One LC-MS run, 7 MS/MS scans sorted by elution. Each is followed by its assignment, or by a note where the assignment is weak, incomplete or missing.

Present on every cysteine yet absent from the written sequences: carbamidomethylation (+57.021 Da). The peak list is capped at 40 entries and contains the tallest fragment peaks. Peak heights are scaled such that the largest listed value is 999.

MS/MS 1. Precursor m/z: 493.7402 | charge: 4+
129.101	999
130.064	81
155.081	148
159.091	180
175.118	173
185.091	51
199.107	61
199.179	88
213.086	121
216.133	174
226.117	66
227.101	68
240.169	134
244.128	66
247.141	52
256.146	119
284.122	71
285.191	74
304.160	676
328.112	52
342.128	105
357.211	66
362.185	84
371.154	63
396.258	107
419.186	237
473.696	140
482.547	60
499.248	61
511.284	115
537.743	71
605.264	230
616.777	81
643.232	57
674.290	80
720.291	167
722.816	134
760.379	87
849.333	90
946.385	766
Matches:
1. (carb)-KIKDPDASKPEDWDER (confident, 99%)
Modifications: carbamylation on the N-terminus | Molecular formula: C84H130N24O31 | Mass error: -0.9 ppm | Residues the ladder does not order: K1-I2, K3-D4, A7-S8
Fragment assignments: {"159.09": "imm. W", "175.12": "y(1)", "185.09": "int DP-CO", "199.11": "int PE-CO", "213.09": "int DP", "216.13": "int SK", "227.10": "int PE", "244.13": "int KD", "256.15": "b(4)-NH3^2", "284.12": "int PDA", "285.19": "b(2)", "304.16": "y(2)", "328.11": "int DPD", "342.13": "int PED", "357.21": "int IKD", "362.19": "b(6)-NH3^2", "371.15": "int PDAS", "396.26": "b(3)-NH3", "419.19": "y(3)", "473.70": "y(7)^2", "499.25": "int PDASK", "511.28": "b(4)-NH3", "537.74": "y(8)^2", "605.26": "y(4)", "616.78": "y(10)^2", "643.23": "int PEDWD", "674.29": "y(11)^2", "720.29": "y(5)", "722.82": "y(12)^2", "849.33": "y(6)", "946.39": "y(7)"}

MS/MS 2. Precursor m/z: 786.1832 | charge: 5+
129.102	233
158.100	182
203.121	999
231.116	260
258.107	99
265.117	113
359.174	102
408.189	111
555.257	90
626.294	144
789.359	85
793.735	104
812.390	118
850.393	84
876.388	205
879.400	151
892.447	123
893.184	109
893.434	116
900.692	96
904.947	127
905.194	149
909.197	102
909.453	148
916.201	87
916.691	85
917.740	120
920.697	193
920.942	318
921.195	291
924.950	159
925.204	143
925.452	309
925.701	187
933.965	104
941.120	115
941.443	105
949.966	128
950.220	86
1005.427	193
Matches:
1. MVQEAEKYKAEDEKQRDKVSSKNSLESYAFNM(ox)K (probable, 90%)
Modifications: oxidation on M32 | Molecular formula: C167H268N46O59S2 | Mass error: -0.8 ppm | Residues the ladder does not order: M1-V2, E4-D17, K18-L25, N31-K33
Fragment assignments: {"129.10": "y(1)-H2O", "203.12": "a(2)", "231.12": "b(2)", "359.17": "b(3)", "408.19": "y(3)", "555.26": "y(4)", "626.29": "y(5)", "789.36": "y(6)", "812.39": "y(7)-CH4SO", "876.39": "y(7)", "924.95": "y(16)^2", "925.45": "y(16)^2 isotope", "1005.43": "y(8)"}

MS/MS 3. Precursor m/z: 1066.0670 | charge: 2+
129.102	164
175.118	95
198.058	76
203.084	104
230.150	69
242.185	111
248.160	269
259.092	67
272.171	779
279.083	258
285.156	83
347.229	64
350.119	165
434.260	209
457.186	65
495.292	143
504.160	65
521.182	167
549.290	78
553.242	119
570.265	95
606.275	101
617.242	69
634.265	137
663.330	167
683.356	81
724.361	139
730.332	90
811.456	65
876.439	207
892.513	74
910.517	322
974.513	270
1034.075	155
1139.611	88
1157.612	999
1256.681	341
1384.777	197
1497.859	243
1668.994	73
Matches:
1. M(ox)MANGILKVPAINVNDSVTK (possible, 60%)
2. MM(ox)ANGILKVPAINVNDSVTK (possible, 40%)
Positional isomers that this scan does not fully resolve.
Fragment assignments (best match): {"129.10": "y(1)-H2O", "203.08": "int MA", "230.15": "y(2)-H2O", "242.19": "int LK", "248.16": "y(2)", "279.08": "b(2)", "285.16": "int NGI", "347.23": "y(3)", "350.12": "b(3)", "434.26": "y(4)", "457.19": "b(5)-CH4SO", "495.29": "int PAINV", "504.16": "b(5)-NH3", "521.18": "b(5)", "549.29": "y(5)", "570.27": "b(6)-CH4SO", "606.28": "a(6)", "617.24": "b(6)-NH3", "634.27": "b(6)", "663.33": "y(6)", "683.36": "b(7)-CH4SO", "876.44": "y(8)", "910.52": "b(9)-CH4SO", "974.51": "b(9)", "1139.61": "y(11)-H2O", "1157.61": "y(11)", "1256.68": "y(12)", "1384.78": "y(13)", "1497.86": "y(14)"}

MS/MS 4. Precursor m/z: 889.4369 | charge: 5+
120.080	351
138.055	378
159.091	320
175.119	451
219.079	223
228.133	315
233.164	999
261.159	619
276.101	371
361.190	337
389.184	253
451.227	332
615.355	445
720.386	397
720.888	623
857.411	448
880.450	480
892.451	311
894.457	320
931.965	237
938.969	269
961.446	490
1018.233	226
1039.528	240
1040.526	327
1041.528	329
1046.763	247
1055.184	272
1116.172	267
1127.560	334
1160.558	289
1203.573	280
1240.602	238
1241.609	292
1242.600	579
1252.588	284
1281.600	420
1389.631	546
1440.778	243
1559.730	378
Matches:
1. LFIGGLSFETTDESLRSHFEQWGTLTDCVVMRDPNTKR (possible, 60%)
Fragment assignments: {"120.08": "imm. F", "159.09": "imm. W", "175.12": "y(1)", "228.13": "int IGG", "233.16": "a(2)", "261.16": "b(2)", "615.36": "y(5)", "894.46": "y(15)-H2O^2", "931.97": "y(16)^2", "1160.56": "y(29)^3", "1203.57": "y(30)^3", "1252.59": "y(31)^3", "1281.60": "y(32)^3"}

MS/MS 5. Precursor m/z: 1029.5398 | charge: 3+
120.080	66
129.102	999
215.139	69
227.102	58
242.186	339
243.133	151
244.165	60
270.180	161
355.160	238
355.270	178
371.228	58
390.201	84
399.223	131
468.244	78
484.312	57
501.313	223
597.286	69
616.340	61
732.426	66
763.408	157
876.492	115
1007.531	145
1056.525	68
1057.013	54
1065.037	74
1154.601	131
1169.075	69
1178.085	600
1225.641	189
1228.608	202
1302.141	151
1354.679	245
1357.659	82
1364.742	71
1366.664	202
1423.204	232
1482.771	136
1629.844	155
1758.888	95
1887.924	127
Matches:
1. IKIEFTPEQIEEFKEAFMLFDRTPK (confident, 99%)
Modifications: none | Molecular formula: C144H220N32O41S | Mass error: +4.6 ppm | Residues the ladder does not order: I1-K2, P7-E8, Q9-I10, R22-T23, P24-K25
Fragment assignments: {"120.08": "imm. F", "129.10": "y(1)-H2O", "215.14": "int IE-CO", "227.10": "int PE", "242.19": "b(2)", "243.13": "int IE", "244.17": "y(2)", "355.16": "int PEQ", "355.27": "b(3)", "371.23": "int KIE", "390.20": "int IEF", "468.24": "int PEQI", "484.31": "b(4)", "501.31": "y(4)", "597.29": "int PEQIE", "616.34": "y(5)", "732.43": "b(6)", "763.41": "y(6)", "876.49": "y(7)", "1007.53": "y(8)", "1056.53": "y(17)-NH3^2", "1065.04": "y(17)^2", "1154.60": "y(9)", "1169.08": "y(19)-H2O^2", "1178.09": "y(19)^2", "1225.64": "y(10)", "1228.61": "y(20)^2", "1302.14": "y(21)^2", "1354.68": "y(11)", "1357.66": "y(22)-H2O^2", "1366.66": "y(22)^2", "1423.20": "y(23)^2", "1482.77": "y(12)", "1629.84": "y(13)", "1758.89": "y(14)", "1887.92": "y(15)"}

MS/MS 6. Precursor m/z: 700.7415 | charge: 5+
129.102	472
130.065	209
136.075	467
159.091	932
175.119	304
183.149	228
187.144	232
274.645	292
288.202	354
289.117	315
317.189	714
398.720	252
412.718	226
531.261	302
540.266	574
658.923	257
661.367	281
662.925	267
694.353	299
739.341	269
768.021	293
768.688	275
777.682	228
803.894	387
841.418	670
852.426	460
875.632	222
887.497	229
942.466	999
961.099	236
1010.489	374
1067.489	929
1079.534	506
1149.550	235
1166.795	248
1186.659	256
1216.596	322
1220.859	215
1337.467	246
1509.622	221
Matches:
1. (ac)-YPIEHGIITNWDDMEKIWHHTFYNELR (probable, 90%)
Modifications: acetylation on the N-terminus | Molecular formula: C162H227N41O45S | Mass error: +7.3 ppm | Residues the ladder does not order: Y1-G6, I8-W11, D12-H19, Y23-E25
Fragment assignments: {"136.08": "imm. Y", "159.09": "imm. W", "175.12": "y(1)", "288.20": "y(2)", "531.26": "y(8)-H2O^2", "540.27": "y(8)^2", "694.35": "y(5)", "739.34": "b(6)", "841.42": "y(6)", "852.43": "b(7)", "942.47": "y(7)", "1067.49": "y(16)^2", "1079.53": "y(8)"}

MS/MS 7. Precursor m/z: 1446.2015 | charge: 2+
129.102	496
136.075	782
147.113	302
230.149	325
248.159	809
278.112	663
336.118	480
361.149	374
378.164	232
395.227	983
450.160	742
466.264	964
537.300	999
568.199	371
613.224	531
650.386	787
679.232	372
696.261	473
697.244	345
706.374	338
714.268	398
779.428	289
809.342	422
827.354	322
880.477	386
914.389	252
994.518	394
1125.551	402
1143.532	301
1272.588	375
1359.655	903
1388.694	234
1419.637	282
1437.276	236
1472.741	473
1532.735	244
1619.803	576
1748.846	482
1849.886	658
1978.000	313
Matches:
1. DGYNYTLSKTEFLSFMNTELAAFTK (confident, 99%)
Modifications: none | Molecular formula: C132H195N29O42S | Mass error: +5.2 ppm | Residues the ladder does not order: D1-Y3, S14-F15
Fragment assignments: {"129.10": "y(1)-H2O", "136.08": "imm. Y", "147.11": "y(1)", "230.15": "y(2)-H2O", "248.16": "y(2)", "278.11": "int YN", "336.12": "b(3)", "378.16": "int TEF", "395.23": "y(3)", "450.16": "b(4)", "466.26": "y(4)", "537.30": "y(5)", "613.22": "b(5)", "650.39": "y(6)", "696.26": "b(6)-H2O", "697.24": "b(6)-NH3", "714.27": "b(6)", "779.43": "y(7)", "809.34": "b(7)-H2O", "827.35": "b(7)", "880.48": "y(8)", "914.39": "b(8)", "994.52": "y(9)", "1125.55": "y(10)", "1143.53": "b(10)", "1359.66": "y(12)", "1419.64": "b(12)", "1472.74": "y(13)", "1532.74": "b(13)", "1619.80": "y(14)", "1748.85": "y(15)", "1849.89": "y(16)", "1978.00": "y(17)"}

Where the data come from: Biological source: Homo sapiens. Conditions of this sample: clinical group: histologically normal; time: fetal; material: heart; extract: basic reversed-phase peptide fractionation; method: basic reversed-phase fractionation, LTQ Orbitrap Elite; fraction: 16. Digestion protease: trypsin. For these spectra the fragmentation method was HCD.